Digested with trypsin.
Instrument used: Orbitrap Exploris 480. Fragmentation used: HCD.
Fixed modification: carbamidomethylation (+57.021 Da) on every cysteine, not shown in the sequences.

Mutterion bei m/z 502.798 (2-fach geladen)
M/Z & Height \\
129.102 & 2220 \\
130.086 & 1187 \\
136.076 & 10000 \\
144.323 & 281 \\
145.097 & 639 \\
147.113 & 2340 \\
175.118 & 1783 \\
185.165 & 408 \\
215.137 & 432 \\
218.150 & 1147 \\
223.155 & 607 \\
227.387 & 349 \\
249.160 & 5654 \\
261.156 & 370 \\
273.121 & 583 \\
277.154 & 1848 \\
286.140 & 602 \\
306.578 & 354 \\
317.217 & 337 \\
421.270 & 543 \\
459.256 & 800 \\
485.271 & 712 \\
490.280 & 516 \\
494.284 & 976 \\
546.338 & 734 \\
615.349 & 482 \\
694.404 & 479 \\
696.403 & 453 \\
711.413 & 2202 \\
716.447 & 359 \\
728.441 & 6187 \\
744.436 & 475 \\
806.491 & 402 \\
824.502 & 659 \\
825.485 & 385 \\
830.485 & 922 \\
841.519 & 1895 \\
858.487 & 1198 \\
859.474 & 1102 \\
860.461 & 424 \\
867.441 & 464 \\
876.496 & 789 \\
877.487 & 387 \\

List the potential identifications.
YLLRPTNK, probability 99%

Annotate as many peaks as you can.
immonium Y = 136.08, y6 = 728.44, a2 = 249.16, y1 = 147.11, y1-H2O = 129.10, y6-NH3 = 711.41, y7 = 841.52, b2 = 277.15, b7 = 858.49, y1-NH3 = 130.09, precursor-NH3(2+) = 494.28, a7 = 830.49, y4 = 459.26, b4 = 546.34, y7-NH3 = 824.50, y7(2+) = 421.27, y5 = 615.35, b6 = 744.44, y2 = 261.16, a6 = 716.45

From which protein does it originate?
PTS system galactitol-specific EIIA component (gatA, P69814, Escherichia coli), residues 74 to 81.